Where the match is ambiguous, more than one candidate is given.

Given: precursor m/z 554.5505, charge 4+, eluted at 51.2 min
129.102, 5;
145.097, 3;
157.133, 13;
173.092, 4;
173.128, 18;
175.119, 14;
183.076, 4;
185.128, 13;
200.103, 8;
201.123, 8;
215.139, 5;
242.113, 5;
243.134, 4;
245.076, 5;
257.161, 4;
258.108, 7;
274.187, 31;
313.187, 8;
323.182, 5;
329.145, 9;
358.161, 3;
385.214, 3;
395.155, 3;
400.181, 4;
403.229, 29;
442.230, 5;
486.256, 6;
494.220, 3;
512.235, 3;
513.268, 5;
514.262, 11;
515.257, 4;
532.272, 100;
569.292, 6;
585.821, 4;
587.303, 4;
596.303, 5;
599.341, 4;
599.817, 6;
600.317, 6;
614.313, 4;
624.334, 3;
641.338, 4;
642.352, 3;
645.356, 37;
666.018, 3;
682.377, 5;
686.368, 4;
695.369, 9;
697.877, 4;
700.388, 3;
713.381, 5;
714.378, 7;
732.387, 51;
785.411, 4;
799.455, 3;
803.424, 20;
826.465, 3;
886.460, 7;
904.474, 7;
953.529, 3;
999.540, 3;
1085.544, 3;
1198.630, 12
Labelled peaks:
| m/z | ion |
|---|---|
| 175.119 | y1 +R |
| 274.187 | y2 +V |
| 403.229 | y3 +E |
| 532.272 | y4 +E |
| 645.356 | y5 +L |
| 323.182 | y5^2 |
| 732.387 | y6 +S |
| 803.424 | y7 +A |
| 904.474 | y8 +T |
| 695.369 | y12^2 |
| 185.128 | b2 +IA |
| 313.187 | b3 +Q |
| 442.230 | b4 +E |
| 513.268 | b5 +A |
| 614.313 | b6 +T |
| 713.381 | b7 +V |
| 826.465 | b8 +L |
| 1198.630 | b11 +KDE |
| 599.817 | b11^2 |
| 257.161 | y2-NH3 |
| 514.262 | y4-H2O |
| 714.378 | y6-H2O |
| 785.411 | y7-H2O |
| 886.460 | y8-H2O |
| 999.540 | y9-H2O |
| 596.303 | b6-H2O |
| 697.877 | b13-H2O^2 |
| 157.133 | a2 |
| 145.097 | int. AT-CO |
| 173.092 | int. AT |
| 173.128 | int. TV-CO |
| 200.103 | int. AQ |
| 201.123 | int. TV |
| 215.139 | int. LT |
| 243.134 | int. EL |
| 245.076 | int. DE |
| 258.108 | int. QE |
| 329.145 | int. AQE |
| 358.161 | int. DEL |
| 400.181 | int. AQEA |
| 486.256 | int. LKDE |
| 600.317 | b11^2 isotope |
Sequence: IAQEATVLKDELTASLEEVR (0.99)
Modified residues: none
Calculated mass: 2214.1743 Da
Precursor mass error: -0.7 ppm
Share of listed intensity explained: 86%
Taxon: Homo sapiens
Neutral mass: 2214.173 Da

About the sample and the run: Material from Homo sapiens was analysed. The digestion used trypsin. Note that fragmentation was by HCD.